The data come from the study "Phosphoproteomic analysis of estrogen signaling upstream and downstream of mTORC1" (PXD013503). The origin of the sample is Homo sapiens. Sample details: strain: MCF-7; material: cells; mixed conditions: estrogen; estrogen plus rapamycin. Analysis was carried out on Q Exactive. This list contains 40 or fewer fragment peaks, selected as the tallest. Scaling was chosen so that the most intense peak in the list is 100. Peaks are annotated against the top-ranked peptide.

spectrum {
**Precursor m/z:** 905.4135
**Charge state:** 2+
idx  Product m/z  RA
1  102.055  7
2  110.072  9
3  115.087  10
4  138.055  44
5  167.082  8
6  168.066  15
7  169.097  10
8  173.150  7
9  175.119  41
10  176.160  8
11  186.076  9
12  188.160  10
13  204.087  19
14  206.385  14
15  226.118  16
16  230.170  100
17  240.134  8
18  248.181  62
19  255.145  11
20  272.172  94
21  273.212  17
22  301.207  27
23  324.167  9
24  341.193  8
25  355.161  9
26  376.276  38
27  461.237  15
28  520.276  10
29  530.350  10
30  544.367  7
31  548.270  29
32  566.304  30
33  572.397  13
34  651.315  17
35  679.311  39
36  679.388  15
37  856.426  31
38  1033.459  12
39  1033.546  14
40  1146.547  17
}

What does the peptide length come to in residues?
13 residues in total.

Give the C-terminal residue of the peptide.
The residue is arginine (R).

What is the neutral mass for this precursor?
The neutral mass is 1808.812 Da, from (m/z − 1.00728) × 2.

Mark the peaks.
immonium E 102.055, y1+ 175.119, int(PQ) 226.118, tag ion 230.170, y2-NH3+ 255.145, y2+ 272.172, a1+ 273.212, b1+ 301.207, y3-H3PO4+ 341.193, int(PQE) 355.161, b2+ 461.237, a3+ 520.276, b3+ 548.270, y5-H3PO4+ 566.304, a4+ 651.315, b4+ 679.311, y6-H3PO4+ 679.388, prec-H3PO4++ 856.426, b7+ 1033.459, y9-H3PO4+ 1033.546, b8+ 1146.547

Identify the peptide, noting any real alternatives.
- (tmt)-AC(cam)SMPQELPQS(ph)PR - confident

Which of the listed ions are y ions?
y1 and y2.

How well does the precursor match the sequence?
The calculated value is m/z 905.4149, and the resulting error is -1.6 ppm.

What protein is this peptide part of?
Ubiquitin carboxyl-terminal hydrolase MINDY-1 (MINDY1, Q8N5J2), residues 93 to 105.

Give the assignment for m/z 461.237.
You are looking at b2+ at m/z 461.237, which corresponds to the first 2 residues (AC), charge 1+.